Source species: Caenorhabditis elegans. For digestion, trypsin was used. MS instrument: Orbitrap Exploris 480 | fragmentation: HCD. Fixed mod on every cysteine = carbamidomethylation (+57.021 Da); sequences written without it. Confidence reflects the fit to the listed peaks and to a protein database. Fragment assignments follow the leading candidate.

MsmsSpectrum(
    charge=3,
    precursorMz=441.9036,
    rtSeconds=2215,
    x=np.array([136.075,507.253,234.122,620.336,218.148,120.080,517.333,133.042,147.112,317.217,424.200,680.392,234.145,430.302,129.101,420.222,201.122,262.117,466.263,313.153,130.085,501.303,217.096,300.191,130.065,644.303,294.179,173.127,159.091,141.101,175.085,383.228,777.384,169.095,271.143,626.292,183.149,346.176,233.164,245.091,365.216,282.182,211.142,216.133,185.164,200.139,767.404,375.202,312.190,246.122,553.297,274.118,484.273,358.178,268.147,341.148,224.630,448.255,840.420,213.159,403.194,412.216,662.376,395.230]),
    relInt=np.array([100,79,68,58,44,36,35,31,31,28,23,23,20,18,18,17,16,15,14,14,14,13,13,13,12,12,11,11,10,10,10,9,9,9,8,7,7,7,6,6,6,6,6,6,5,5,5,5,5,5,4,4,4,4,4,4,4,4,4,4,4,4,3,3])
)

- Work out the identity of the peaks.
  129.10: y1-H2O, 130.09: y1-NH3, 133.04: Imm-C(cam), 136.08: Imm-Y, 141.10: a2, 147.11: y1, 169.10: b2, 183.15: internal-PL-CO, 185.16: internal-LV-CO, 200.14: y2-H2O, 201.12: y2-NH3, 211.14: internal-PL, 213.16: internal-LV, 218.15: y2, 282.18: b3, 294.18: internal-PLT-H2O, 300.19: y3-NH3, 312.19: internal-PLT, 317.22: y3, 365.22: b4-H2O, 383.23: b4, 430.30: y4, 466.26: b5-H2O, 484.27: b5, 517.33: y5, 626.29: b6-H2O, 644.30: b6, 662.38: y6-H2O, 680.39: y6, 840.42: y7

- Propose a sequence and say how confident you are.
  APLTTCYSLVAK, 0.99

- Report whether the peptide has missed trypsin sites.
  None.

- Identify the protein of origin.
  Vitellogenin-3 (vit-3, Q9N4J2), residues 1325 to 1336; number of other genes with the same peptide: 2.

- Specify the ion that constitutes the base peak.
  m/z 136.075 is Imm-Y: the immonium ion of tyrosine.

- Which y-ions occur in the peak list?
  y1, y2, y3, y4, y5, y6 and y7.